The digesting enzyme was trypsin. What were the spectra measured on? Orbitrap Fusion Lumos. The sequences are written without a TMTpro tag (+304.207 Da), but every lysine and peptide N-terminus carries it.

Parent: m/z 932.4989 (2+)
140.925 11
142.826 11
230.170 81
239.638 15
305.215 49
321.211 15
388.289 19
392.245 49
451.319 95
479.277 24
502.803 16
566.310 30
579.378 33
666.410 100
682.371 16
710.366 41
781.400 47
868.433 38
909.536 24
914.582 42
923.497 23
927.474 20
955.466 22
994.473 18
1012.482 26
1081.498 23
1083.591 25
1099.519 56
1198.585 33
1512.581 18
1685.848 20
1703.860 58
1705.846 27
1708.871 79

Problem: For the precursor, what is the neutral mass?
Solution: 1862.983 Da, where the mass equals 2 times (m/z − 1.00728).

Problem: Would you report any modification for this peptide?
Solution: No, none to report.

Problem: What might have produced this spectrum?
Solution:
- SSSGSASSGSVSQK (99%)

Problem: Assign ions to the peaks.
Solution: 305.215 [cleaved tag], 392.245 [b1], 451.319 [y1], 479.277 [b2], 566.310 [b3], 579.378 [y2], 666.410 [y3], 682.371 [a5], 710.366 [b5], 781.400 [b6], 868.433 [b7], 909.536 [y6], 923.497 [p-H2O²⁺], 927.474 [a8], 955.466 [b8], 994.473 [b9-H2O], 1012.482 [b9], 1081.498 [b10-H2O], 1083.591 [y8], 1099.519 [b10], 1198.585 [b11]

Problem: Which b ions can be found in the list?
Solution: b1, b2, b3, b5, b6, b7, b8, b9, b10 and b11.

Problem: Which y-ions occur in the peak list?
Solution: y1, y2, y3, y6 and y8.

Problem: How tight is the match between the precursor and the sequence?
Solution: A theoretical m/z of 932.4988 puts the error at +0.1 ppm.

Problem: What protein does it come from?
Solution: Mediator of RNA polymerase II transcription subunit 1 (Med1, Q925J9), residues 1247 to 1260.